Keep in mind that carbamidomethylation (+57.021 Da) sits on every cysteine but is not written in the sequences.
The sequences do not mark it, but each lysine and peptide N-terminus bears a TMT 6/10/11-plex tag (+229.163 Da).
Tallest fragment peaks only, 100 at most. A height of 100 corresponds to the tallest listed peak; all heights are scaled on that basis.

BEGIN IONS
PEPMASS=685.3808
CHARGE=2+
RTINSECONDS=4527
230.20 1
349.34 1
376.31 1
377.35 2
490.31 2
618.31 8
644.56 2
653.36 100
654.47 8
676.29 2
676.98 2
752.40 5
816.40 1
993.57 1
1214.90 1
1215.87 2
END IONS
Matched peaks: 376.31 (y1), 618.31 (y4), 993.57 (y7), 377.35 (b1), 490.31 (b2), 752.40 (b4), 349.34 (a1)
Ranking:
  FIM[+15.9949]DNGAK 90%
Matched intensity: 14%
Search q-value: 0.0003
From protein: 40S ribosomal protein S3 (PAPYR_4798, A0ABQ8ULE9)
Organism: Paratrimastix pyriformis

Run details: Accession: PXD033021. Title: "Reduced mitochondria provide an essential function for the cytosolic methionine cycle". Organism(s): Paratrimastix pyriformis. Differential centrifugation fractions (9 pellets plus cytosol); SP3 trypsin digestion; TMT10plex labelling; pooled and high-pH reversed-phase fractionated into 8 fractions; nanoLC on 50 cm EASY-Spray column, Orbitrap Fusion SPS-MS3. Recorded for this sample: material: cells; tmt channels: differential centrifugation subcellular fractions (LOPIT). The proteins had been digested by trypsin. Fragment spectra were generated by CID and measured on Orbitrap Fusion. MS2 resolution: low (0.5 m/z tolerance).